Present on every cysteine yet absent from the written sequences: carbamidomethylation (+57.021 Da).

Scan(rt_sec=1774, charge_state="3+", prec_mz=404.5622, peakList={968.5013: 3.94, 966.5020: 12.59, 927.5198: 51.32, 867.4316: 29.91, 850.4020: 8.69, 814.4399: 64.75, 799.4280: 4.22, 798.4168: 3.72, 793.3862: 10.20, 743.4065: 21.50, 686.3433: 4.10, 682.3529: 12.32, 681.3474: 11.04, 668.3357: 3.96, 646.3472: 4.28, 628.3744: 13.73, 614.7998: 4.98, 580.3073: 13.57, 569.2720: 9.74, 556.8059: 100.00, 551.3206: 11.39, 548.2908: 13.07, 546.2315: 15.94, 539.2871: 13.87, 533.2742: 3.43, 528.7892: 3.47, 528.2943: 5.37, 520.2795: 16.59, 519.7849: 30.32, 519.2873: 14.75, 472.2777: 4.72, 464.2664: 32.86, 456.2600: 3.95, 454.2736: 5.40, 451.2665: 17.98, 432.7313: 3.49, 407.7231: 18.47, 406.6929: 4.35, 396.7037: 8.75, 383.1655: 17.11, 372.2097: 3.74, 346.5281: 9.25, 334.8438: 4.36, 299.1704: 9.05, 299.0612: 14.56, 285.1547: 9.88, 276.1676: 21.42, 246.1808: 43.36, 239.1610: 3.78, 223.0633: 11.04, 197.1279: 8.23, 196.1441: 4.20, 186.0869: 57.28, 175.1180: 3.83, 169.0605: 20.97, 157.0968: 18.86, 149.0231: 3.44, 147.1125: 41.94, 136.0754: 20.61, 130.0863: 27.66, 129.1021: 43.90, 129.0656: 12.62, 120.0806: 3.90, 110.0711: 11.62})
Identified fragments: 147.1125 = y1 +K, 246.1808 = y2 +V, 472.2777 = y4 +PE, 628.3744 = y5 +R, 743.4065 = y6 +D, 372.2097 = y6++, 814.4399 = y7 +A, 407.7231 = y7++, 927.5198 = y8 +L, 464.2664 = y8++, 528.2943 = y9++ +Q, 556.8059 = y10++ +G, 157.0968 = b2 +VG, 285.1547 = b3 +Q, 966.5020 = b9, 130.0863 = y1-NH3, 519.2873 = y9-H2O++, 519.7849 = y9-NH3++, 548.2908 = y10-NH3++, 451.2665 = b5-H2O, 129.1021 = a2, 186.0869 = int(GQ), 299.1704 = int(GQL)
Best hit: VGQLADRPEVK (99%)
Mods: none | Elemental formula: C52H90N16O17 | Theoretical neutral mass: 1210.6670 Da | Error: -1.8 ppm | Source protein: Reticulon-1 (RTN1, Q16799) | Residues: 377-387 | Measured neutral mass: 1210.665 Da | Stretches of unproven order: P8-E9

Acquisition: Biological source: Homo sapiens. The method of fragmentation was HCD.